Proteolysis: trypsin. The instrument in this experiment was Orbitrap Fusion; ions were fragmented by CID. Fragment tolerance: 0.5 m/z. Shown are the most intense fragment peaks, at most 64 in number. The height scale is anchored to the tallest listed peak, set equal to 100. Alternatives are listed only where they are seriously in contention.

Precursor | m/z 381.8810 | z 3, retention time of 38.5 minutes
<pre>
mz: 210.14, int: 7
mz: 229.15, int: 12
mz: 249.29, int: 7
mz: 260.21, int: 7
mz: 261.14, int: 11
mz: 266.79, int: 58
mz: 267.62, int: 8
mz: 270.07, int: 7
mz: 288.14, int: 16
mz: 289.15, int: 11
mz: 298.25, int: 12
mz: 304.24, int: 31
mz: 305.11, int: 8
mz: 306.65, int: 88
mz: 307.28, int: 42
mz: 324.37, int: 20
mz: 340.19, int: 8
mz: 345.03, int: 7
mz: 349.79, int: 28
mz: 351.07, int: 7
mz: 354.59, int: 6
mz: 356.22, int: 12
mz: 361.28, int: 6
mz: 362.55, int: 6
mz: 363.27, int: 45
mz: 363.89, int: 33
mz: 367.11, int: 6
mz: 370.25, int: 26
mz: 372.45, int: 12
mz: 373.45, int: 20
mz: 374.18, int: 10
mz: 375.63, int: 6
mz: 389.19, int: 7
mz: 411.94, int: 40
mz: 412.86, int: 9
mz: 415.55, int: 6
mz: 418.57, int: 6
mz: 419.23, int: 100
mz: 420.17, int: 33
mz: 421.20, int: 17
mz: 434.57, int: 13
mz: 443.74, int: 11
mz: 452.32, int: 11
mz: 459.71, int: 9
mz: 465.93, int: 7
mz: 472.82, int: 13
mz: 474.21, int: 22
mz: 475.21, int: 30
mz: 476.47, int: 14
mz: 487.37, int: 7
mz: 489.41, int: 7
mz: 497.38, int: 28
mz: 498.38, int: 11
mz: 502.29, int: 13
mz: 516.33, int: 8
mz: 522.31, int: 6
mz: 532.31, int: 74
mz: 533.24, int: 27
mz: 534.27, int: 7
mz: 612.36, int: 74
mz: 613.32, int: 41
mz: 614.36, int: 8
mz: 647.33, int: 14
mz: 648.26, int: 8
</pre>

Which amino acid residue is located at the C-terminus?
R, arginine.

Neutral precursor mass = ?
1142.621 Da [(m/z − 1.00728) × 3].

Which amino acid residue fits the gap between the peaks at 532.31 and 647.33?
With a residue mass of 115.03, aspartate (D) matches the gap of 115.02.

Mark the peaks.
  304.24 y2
  419.23 y3
  210.14 y3^2
  532.31 y4
  266.79 y4^2
  647.33 y5
  324.37 y5^2
  497.38 b4
  249.29 b4^2
  612.36 b5
  306.65 b5^2
  363.27 b6^2
  411.94 b7-H2O^2
  476.47 b8-H2O^2
  356.22 a3
  420.17 y3 M+1
  498.38 b4 M+1
  533.24 y4 M+1

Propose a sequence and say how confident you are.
{"RLNLDIDER": "very high, 98%"}

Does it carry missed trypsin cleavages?
1, located after R1.

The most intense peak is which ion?
m/z 419.23 represents y3, namely the last 3 residues (DER), charge 1+.

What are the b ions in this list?
b4, b5 and b6.